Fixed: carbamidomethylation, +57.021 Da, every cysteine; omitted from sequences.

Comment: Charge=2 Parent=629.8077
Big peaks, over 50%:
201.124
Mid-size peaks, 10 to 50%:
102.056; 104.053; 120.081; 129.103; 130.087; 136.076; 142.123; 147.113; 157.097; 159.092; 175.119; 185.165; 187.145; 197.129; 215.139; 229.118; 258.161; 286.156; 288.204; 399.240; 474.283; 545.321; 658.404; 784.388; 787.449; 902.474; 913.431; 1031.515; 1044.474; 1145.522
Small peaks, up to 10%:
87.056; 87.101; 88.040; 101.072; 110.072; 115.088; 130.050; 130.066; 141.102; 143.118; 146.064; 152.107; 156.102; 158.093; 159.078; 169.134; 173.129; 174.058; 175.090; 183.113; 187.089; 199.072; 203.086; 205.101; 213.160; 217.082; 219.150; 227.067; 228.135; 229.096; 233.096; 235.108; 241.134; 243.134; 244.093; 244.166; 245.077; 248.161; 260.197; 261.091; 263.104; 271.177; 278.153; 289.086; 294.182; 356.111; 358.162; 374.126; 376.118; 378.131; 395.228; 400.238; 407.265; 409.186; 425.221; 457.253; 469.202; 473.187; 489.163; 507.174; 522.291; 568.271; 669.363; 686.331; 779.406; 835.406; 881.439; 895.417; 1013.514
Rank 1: ITMEDFDFLK
Assignment confidence: very high
Error: +4.5 ppm | Matched intensity: 31% | Bonds covered: 9 of 9 | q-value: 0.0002
Matched peaks: {"104.053": "M immonium", "120.081": "F immonium", "187.145": "a2+", "215.139": "b2+", "102.056": "E immonium", "1044.474": "y8+", "147.113": "y1+", "913.431": "y7+", "129.103": "y1-H2O+", "784.388": "y6+", "197.129": "b2-H2O+", "1145.522": "y9+", "130.087": "y1-NH3+", "407.265": "y3+", "669.363": "y5+", "88.040": "D immonium", "378.131": "int(DFD)", "376.118": "int(MED)", "260.197": "y2+", "522.291": "y4+", "507.174": "int(EDFD)", "895.417": "y7-H2O+"}
Apparently also in the isolation window: DIEDELAWIR (2+, m/z 630.32): y1+ 175.119, b2+ 229.118, y2+ 288.204, b3+ 358.162, b4+ 473.187, y3+ 474.283, y4+ 545.321, y5+ 658.404, y6+ 787.449, y7+ 902.474, y8+ 1031.515

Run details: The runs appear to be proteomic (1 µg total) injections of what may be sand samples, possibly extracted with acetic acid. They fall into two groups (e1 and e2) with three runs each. The protease here was trypsin. The fragmentation method was HCD.